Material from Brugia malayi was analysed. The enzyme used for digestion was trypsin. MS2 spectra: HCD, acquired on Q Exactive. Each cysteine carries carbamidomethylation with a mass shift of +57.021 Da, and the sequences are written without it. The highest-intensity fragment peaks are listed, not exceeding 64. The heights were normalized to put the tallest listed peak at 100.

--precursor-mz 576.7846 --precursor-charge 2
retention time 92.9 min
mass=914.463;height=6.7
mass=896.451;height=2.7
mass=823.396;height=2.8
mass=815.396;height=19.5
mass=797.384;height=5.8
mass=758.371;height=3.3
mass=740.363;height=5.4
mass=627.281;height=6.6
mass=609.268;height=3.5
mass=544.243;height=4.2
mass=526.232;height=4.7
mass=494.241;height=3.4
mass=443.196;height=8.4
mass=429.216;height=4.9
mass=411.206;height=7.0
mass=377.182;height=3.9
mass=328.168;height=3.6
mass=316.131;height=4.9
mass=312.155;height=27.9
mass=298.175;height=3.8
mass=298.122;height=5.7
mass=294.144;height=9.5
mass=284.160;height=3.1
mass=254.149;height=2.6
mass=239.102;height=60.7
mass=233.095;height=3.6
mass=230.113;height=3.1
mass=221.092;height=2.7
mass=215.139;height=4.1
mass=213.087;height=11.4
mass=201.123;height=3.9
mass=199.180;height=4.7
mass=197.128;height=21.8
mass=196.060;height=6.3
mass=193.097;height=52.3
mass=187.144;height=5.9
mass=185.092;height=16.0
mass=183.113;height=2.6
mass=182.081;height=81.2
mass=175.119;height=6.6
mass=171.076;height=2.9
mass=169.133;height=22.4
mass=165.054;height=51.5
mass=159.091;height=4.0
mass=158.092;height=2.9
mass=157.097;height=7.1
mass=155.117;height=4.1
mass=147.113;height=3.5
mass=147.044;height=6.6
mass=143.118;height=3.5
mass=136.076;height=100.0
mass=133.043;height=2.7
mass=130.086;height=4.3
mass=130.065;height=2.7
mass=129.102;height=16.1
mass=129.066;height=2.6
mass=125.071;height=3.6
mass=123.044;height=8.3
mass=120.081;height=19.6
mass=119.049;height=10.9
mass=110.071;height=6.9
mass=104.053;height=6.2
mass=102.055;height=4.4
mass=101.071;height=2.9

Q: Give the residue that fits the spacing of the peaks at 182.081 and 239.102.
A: With a residue mass of 57.021, glycine (G) matches the gap of 57.021.

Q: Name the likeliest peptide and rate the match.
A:
  DPVMTTLGVGY (secure)

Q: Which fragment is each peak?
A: 104.053 (immonium M) | 129.102 (internal GV-CO) | 136.076 (immonium Y) | 157.097 (internal GV) | 169.133 (internal PV-CO) | 182.081 (y1) | 185.092 (a2) | 187.144 (internal TL-CO) | 197.128 (internal PV) | 213.087 (b2) | 215.139 (internal TL) | 221.092 (y2-H2O) | 233.095 (internal MT) | 239.102 (y2) | 284.160 (a3) | 294.144 (b3-H2O) | 312.155 (b3) | 328.168 (internal PVM) | 377.182 (y4-H2O) | 429.216 (internal PVMT) | 443.196 (b4) | 526.232 (b5-H2O) | 544.243 (b5) | 627.281 (b6-H2O) | 740.363 (b7-H2O) | 758.371 (b7) | 797.384 (b8-H2O) | 815.396 (b8) | 823.396 (y8-H2O) | 896.451 (b9-H2O) | 914.463 (b9)

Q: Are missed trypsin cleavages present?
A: It has none.

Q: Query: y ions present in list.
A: y1 and y2.

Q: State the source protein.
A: Hypoxia up-regulated protein 1 (Bm5992, A0A0H5SB56), residues 314 to 324.